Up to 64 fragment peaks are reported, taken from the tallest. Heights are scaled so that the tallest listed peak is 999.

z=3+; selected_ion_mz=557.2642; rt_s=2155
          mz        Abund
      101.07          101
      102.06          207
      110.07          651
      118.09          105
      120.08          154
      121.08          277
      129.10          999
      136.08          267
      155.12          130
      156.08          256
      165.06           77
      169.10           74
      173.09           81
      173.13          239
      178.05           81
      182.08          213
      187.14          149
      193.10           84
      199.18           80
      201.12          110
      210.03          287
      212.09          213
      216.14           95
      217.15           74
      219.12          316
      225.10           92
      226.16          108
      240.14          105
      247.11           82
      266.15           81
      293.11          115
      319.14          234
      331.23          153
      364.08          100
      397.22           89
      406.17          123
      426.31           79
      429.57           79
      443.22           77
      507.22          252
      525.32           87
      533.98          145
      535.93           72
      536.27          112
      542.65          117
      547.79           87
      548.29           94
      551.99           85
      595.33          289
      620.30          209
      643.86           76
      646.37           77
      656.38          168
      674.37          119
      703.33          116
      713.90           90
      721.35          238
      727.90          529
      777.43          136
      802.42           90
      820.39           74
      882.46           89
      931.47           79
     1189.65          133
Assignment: M(ox)VSKTGEAETITSHY (99%)
Modified residues: oxidation on M1
Theoretical neutral mass: 1668.7665 Da
Error: +2.6 ppm
Explained intensity: 29%
Bond coverage: 8 of 14
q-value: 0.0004
Protein: ER lumen protein-retaining receptor 1 (KDELR1, P24390)
Species: Homo sapiens
Measured neutral mass: 1668.771 Da
Order not shown by the fragments: M1-V2, S3-G6, E7-A8, T10-I11
Interpreted peaks: 102.06 immonium E; 110.07 immonium H; 136.08 immonium Y; 182.08 y1; 219.12 a2; 247.11 b2; 319.14 y2; 406.17 y3; 507.22 y4; 535.93 precursor-CH4SO³⁺; 536.27 precursor-CH4SO³⁺ 13C; 620.30 b6; 721.35 y6; 820.39 b8

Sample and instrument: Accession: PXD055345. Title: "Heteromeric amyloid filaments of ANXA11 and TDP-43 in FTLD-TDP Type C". Organism: Homo sapiens. Conditions of this sample: material: prefrontal cortex, sarkosyl-insoluble filament extract; clinical group: FTLD-TDP type C; extract: sarkosyl-insoluble, chymotrypsin digest; fraction: 3. Digestion protease: chymotrypsin. Instrument and fragmentation method: Q Exactive Plus, HCD.